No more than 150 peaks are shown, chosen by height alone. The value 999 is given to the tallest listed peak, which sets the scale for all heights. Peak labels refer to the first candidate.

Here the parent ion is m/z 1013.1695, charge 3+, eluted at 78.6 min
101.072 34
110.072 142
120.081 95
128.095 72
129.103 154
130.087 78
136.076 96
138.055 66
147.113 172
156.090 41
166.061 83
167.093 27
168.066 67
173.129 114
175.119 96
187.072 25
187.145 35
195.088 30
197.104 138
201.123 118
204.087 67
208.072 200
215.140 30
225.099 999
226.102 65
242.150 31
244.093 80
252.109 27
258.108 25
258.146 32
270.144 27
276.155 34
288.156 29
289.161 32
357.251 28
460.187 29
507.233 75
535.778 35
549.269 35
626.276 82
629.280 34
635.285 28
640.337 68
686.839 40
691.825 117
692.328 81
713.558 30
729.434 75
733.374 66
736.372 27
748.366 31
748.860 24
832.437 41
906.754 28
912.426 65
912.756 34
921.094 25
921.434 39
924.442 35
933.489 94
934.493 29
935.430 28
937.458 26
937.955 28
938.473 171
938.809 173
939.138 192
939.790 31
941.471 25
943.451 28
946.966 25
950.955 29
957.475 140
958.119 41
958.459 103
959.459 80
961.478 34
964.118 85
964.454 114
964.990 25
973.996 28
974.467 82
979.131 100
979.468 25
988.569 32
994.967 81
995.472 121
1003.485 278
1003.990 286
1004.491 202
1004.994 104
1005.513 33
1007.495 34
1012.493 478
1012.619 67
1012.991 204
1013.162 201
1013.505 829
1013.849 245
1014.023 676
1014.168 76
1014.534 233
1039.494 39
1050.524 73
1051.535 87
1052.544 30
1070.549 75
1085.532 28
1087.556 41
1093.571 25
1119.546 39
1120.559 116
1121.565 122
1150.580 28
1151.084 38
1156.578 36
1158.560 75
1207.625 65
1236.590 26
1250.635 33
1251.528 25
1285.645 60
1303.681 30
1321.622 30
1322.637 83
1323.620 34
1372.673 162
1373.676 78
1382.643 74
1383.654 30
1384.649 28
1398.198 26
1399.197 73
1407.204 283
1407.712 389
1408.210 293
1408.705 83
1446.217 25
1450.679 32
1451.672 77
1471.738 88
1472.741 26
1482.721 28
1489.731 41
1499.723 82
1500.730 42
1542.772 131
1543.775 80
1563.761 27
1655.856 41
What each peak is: Imm-Q 101.072; Imm-H 110.072; y1-H2O 129.103; y1-NH3 130.087; y1 147.113; a2 197.104; b2 225.099; b2+i 226.102; y2-H2O 258.146; y2 276.155; y9²⁺ 535.778; b12-H2O²⁺ 626.276; internal-PSESLD 629.280; b12²⁺ 635.285; y12²⁺ 686.839; b13²⁺ 691.825; b13²⁺+i 692.328; y6 733.374; y13²⁺ 736.372; b14²⁺ 748.366; y7 832.437; y8 933.489; y8+i 934.493; y26³⁺ 938.473; y26³⁺+i 938.809; y26³⁺+2i 939.138; prec-NH3³⁺ 1007.495; y9 1070.549; y21²⁺ 1150.580; y21²⁺+i 1151.084; y23²⁺ 1250.635; y11 1285.645; y12 1372.673; y12+i 1373.676; b13 1382.643; b13+i 1383.654; b13+2i 1384.649; y26-H2O²⁺ 1398.198; y26²⁺ 1407.204; y26²⁺+i 1407.712; y26²⁺+2i 1408.210; y26²⁺+3i 1408.705; y13 1471.738; y13+i 1472.741; y14 1542.772; y14+i 1543.775; y15 1655.856
Candidate sequences:
1. SHPSESLDTDSLLIAVSSQHTVNTELEK (0.99)
Mods: none
Theoretical neutral mass: 3036.4888 Da
Intensity explained: 37%
Cleavages seen: 15 of 27
Protein: Histone-lysine N-methyltransferase 2C (KMT2C, Q8NEZ4)
Species: Homo sapiens
Order not shown by the fragments: S1-H2, P3-E5, S6-L7, D8-L12, S18-Q19, N23-L26

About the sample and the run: Organism: Homo sapiens. Sample conditions: material: bladder tissue; method: LC-MS/MS, Q Exactive HF. Digestion of the proteins employed trypsin. Fragment ions were generated by HCD.